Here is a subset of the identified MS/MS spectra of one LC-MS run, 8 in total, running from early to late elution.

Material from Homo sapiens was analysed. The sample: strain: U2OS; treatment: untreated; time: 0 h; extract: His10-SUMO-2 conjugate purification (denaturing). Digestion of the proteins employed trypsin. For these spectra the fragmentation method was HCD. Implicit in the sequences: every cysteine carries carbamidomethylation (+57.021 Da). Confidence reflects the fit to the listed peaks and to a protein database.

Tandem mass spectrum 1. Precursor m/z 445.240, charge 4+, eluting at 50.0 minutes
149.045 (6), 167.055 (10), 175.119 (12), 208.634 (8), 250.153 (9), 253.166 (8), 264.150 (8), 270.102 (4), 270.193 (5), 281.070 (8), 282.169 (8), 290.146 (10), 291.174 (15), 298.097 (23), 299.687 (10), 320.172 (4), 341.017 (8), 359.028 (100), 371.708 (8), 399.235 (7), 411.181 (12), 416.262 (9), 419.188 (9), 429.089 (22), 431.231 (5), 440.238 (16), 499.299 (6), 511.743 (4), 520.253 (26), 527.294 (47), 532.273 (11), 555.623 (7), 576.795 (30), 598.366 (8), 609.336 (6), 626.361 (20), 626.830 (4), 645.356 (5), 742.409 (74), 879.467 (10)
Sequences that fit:
- LREQVLCHPLLEDR - high
Peak labels:
149.045 6 ?
167.055 10 ?
175.119 12 y1
208.634 8 ?
250.153 9 ?
253.166 8 b2-NH3
264.150 8 b4++
270.102 4 int. CH-CO
270.193 5 b2
281.070 8 ?
282.169 8 ?
290.146 10 y2
291.174 15 ?
298.097 23 int. CH
299.687 10 ?
320.172 4 ?
341.017 8 ?
359.028 100 ?
371.708 8 y6++
399.235 7 b3
411.181 12 int. LCH
416.262 9 ?
419.188 9 y3
429.089 22 ?
431.231 5 y7-H2O++
440.238 16 y7++
499.299 6 a4
511.743 4 y8-NH3++
520.253 26 y8++
527.294 47 b4
532.273 11 y4
555.623 7 y13+++
576.795 30 y9++
598.366 8 a5
609.336 6 b5-NH3
626.361 20 b5
626.830 4 ?
645.356 5 y5
742.409 74 y6
879.467 10 y7

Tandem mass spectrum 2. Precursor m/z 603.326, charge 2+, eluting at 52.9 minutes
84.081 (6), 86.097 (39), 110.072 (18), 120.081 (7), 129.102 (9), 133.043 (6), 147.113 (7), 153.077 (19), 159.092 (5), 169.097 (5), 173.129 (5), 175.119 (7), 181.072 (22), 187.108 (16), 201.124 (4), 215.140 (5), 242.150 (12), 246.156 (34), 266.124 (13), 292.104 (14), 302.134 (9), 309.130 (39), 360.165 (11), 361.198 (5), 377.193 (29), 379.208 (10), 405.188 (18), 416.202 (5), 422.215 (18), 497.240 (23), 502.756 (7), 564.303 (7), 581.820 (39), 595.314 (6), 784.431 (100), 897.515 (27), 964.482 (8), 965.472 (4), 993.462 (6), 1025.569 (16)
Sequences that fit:
- [Carbamyl]-HQLPVNIDAR - high
Peak labels:
84.081 6 ?
86.097 39 imm L/I
110.072 18 imm H
120.081 7 ?
129.102 9 ?
133.043 6 ?
147.113 7 ?
153.077 19 a1
159.092 5 ?
169.097 5 ?
173.129 5 ?
175.119 7 y1
181.072 22 b1
187.108 16 ?
201.124 4 ?
215.140 5 ?
242.150 12 int. QL
246.156 34 y2
266.124 13 ?
292.104 14 b2-NH3
302.134 9 ?
309.130 39 b2
360.165 11 ?
361.198 5 ?
377.193 29 ?
379.208 10 ?
405.188 18 b3-NH3
416.202 5 ?
422.215 18 b3
497.240 23 ?
502.756 7 ?
564.303 7 ?
581.820 39 ?
595.314 6 ?
784.431 100 y7
897.515 27 y8
964.482 8 ?
965.472 4 ?
993.462 6 ?
1025.569 16 y9

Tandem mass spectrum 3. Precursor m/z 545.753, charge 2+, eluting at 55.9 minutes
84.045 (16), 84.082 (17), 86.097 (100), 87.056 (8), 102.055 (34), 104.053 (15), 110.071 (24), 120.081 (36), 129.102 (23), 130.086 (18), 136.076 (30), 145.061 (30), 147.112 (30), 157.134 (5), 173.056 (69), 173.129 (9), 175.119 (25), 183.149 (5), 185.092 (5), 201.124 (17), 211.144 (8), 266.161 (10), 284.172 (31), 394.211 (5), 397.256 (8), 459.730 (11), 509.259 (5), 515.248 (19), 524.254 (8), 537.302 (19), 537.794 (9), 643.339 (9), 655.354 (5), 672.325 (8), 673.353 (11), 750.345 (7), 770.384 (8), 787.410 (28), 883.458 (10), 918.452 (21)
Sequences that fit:
- [Carbamyl]-EMNEFIHK - high
Peak labels:
84.045 16 imm E-H2O
84.082 17 imm K-NH3
86.097 100 imm L/I
87.056 8 imm N
102.055 34 imm E
104.053 15 imm M
110.071 24 imm H
120.081 36 imm F
129.102 23 y1-H2O
130.086 18 y1-NH3
136.076 30 ?
145.061 30 a1
147.112 30 y1
157.134 5 ?
173.056 69 b1
173.129 9 ?
175.119 25 ?
183.149 5 ?
185.092 5 ?
201.124 17 ?
211.144 8 ?
266.161 10 y2-H2O
284.172 31 y2
394.211 5 y6++
397.256 8 y3
459.730 11 y7++
509.259 5 ?
515.248 19 ?
524.254 8 ?
537.302 19 ?
537.794 9 ?
643.339 9 ?
655.354 5 y5-H2O
672.325 8 ?
673.353 11 ?
750.345 7 ?
770.384 8 y6-NH3
787.410 28 y6
883.458 10 ?
918.452 21 y7

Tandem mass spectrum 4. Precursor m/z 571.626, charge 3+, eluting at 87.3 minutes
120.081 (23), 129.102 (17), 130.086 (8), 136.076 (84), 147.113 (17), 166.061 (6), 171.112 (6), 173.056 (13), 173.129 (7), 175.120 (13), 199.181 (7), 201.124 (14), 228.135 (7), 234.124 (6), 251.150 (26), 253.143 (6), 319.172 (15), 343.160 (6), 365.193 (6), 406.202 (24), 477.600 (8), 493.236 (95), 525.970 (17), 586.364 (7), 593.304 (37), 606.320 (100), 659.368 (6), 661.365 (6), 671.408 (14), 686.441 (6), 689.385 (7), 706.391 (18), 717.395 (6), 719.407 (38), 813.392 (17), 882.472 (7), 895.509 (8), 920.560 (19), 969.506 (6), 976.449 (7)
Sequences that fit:
- VGSLSWNSYILSSGSR - high
Peak labels:
120.081 23 ?
129.102 17 a2
130.086 8 ?
136.076 84 imm Y
147.113 17 ?
166.061 6 ?
171.112 6 ?
173.056 13 ?
173.129 7 int. SL-CO
175.120 13 y1
199.181 7 ?
201.124 14 int. SL
228.135 7 ?
234.124 6 ?
251.150 26 ?
253.143 6 ?
319.172 15 y3
343.160 6 ?
365.193 6 ?
406.202 24 y4
477.600 8 ?
493.236 95 y5
525.970 17 ?
586.364 7 ?
593.304 37 ?
606.320 100 y6
659.368 6 ?
661.365 6 ?
671.408 14 ?
686.441 6 ?
689.385 7 ?
706.391 18 ?
717.395 6 ?
719.407 38 y7
813.392 17 b8-H2O
882.472 7 y8
895.509 8 ?
920.560 19 ?
969.506 6 y9
976.449 7 b9-H2O

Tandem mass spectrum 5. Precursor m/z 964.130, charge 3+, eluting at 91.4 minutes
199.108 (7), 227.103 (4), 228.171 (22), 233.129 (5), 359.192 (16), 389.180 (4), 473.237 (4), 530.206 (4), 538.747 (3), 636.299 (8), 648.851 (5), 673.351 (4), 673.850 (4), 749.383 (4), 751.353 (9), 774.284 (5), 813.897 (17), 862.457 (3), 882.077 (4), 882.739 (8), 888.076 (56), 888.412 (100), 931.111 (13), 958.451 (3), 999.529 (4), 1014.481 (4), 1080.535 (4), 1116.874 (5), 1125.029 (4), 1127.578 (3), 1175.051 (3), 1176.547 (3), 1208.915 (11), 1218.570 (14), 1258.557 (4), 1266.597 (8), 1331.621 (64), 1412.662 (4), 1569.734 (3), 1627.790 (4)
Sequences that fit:
- VKPESTDEDLESVDAFQHLIYNPDK at M+1 - fairly high
Peak labels:
199.108 7 ?
227.103 4 ?
228.171 22 b2
233.129 5 ?
359.192 16 y3
389.180 4 ?
473.237 4 y4
530.206 4 ?
538.747 3 ?
636.299 8 y5
648.851 5 ?
673.351 4 y11++
673.850 4 y11++ M+1
749.383 4 y6
751.353 9 ?
774.284 5 ?
813.897 17 ?
862.457 3 y7
882.077 4 ?
882.739 8 ?
888.076 56 y23+++
888.412 100 y23+++ M+1
931.111 13 ?
958.451 3 ?
999.529 4 y8
1014.481 4 b18++
1080.535 4 ?
1116.874 5 ?
1125.029 4 ?
1127.578 3 y9
1175.051 3 y20++
1176.547 3 ?
1208.915 11 ?
1218.570 14 y21++
1258.557 4 ?
1266.597 8 ?
1331.621 64 y23++
1412.662 4 b13-NH3
1569.734 3 ?
1627.790 4 ?

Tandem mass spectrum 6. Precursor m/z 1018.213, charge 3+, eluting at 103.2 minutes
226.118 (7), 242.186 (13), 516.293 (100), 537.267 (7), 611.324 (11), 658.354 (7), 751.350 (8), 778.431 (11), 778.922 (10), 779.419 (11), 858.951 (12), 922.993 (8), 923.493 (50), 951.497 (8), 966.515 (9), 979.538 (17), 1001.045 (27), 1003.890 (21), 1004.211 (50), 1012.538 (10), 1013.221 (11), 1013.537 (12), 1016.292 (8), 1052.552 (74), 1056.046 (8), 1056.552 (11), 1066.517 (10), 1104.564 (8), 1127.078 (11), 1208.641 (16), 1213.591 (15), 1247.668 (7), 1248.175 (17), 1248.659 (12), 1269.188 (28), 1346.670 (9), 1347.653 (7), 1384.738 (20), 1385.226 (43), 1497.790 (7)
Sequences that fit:
- [Carbamyl]-LKPGFEVKPSELEPLHGVPGPGLDPFPR - fairly high
Peak labels:
226.118 7 ?
242.186 13 ?
516.293 100 y4
537.267 7 int. PGPGLD
611.324 11 ?
658.354 7 int. PGFEVK
751.350 8 ?
778.431 11 y15++
778.922 10 ?
779.419 11 ?
858.951 12 ?
922.993 8 b16++
923.493 50 ?
951.497 8 b17++
966.515 9 ?
979.538 17 ?
1001.045 27 b18++
1003.890 21 ?
1004.211 50 ?
1012.538 10 prec-NH3+++
1013.221 11 ?
1013.537 12 ?
1016.292 8 ?
1052.552 74 y10
1056.046 8 y20++
1056.552 11 y20++ M+1
1066.517 10 ?
1104.564 8 ?
1127.078 11 ?
1208.641 16 y12
1213.591 15 ?
1247.668 7 ?
1248.175 17 ?
1248.659 12 ?
1269.188 28 b24++
1346.670 9 ?
1347.653 7 ?
1384.738 20 y26++
1385.226 43 ?
1497.790 7 b13

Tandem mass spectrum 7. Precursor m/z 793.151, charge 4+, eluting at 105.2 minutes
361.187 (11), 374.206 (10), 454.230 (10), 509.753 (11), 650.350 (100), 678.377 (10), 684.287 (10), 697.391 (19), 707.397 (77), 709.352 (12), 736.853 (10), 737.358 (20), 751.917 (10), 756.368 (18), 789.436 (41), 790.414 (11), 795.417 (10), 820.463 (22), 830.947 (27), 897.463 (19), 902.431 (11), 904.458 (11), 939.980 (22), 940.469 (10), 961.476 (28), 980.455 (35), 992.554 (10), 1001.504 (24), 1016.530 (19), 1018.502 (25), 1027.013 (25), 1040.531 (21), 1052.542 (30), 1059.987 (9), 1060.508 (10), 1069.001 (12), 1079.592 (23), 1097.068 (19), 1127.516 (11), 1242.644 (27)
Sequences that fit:
- VPPQDLPPTATSSSMASFLYSTALPNHAIR - fairly high
Peak labels:
361.187 11 ?
374.206 10 ?
454.230 10 int. PQDL
509.753 11 ?
650.350 100 b6
678.377 10 y12++
684.287 10 ?
697.391 19 ?
707.397 77 y6
709.352 12 ?
736.853 10 ?
737.358 20 ?
751.917 10 y13++
756.368 18 ?
789.436 41 ?
790.414 11 ?
795.417 10 y14++
820.463 22 y7
830.947 27 y15++
897.463 19 ?
902.431 11 ?
904.458 11 ?
939.980 22 y17++
940.469 10 ?
961.476 28 ?
980.455 35 ?
992.554 10 y9
1001.504 24 ?
1016.530 19 b10
1018.502 25 y19-NH3++
1027.013 25 y19++
1040.531 21 ?
1052.542 30 ?
1059.987 9 ?
1060.508 10 ?
1069.001 12 ?
1079.592 23 y10
1097.068 19 ?
1127.516 11 ?
1242.644 27 y11

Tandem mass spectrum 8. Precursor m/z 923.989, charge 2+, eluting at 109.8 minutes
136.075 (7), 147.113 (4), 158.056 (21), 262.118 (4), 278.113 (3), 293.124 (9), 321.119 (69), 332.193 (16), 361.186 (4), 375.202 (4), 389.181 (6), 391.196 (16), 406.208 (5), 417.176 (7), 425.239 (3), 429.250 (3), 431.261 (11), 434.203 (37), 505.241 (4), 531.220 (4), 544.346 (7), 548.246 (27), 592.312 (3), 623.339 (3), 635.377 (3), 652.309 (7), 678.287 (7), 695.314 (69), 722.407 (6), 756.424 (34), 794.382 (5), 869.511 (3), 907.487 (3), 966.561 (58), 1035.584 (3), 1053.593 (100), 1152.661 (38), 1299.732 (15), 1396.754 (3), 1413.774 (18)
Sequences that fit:
- [Carbamyl]-NYLNFVSPLPDIVGQK - high
Peak labels:
136.075 7 imm Y
147.113 4 y1
158.056 21 b1
262.118 4 int. NF
278.113 3 ?
293.124 9 a2
321.119 69 b2
332.193 16 y3
361.186 4 int. NFV
375.202 4 int. LNF
389.181 6 ?
391.196 16 int. YLN
406.208 5 a3
417.176 7 b3-NH3
425.239 3 int. PDIV
429.250 3 ?
431.261 11 y4
434.203 37 b3
505.241 4 ?
531.220 4 b4-NH3
544.346 7 y5
548.246 27 b4
592.312 3 ?
623.339 3 ?
635.377 3 int. PLPDIV
652.309 7 ?
678.287 7 b5-NH3
695.314 69 b5
722.407 6 ?
756.424 34 y7
794.382 5 b6
869.511 3 y8
907.487 3 ?
966.561 58 y9
1035.584 3 y10-H2O
1053.593 100 y10
1152.661 38 y11
1299.732 15 y12
1396.754 3 y13-NH3
1413.774 18 y13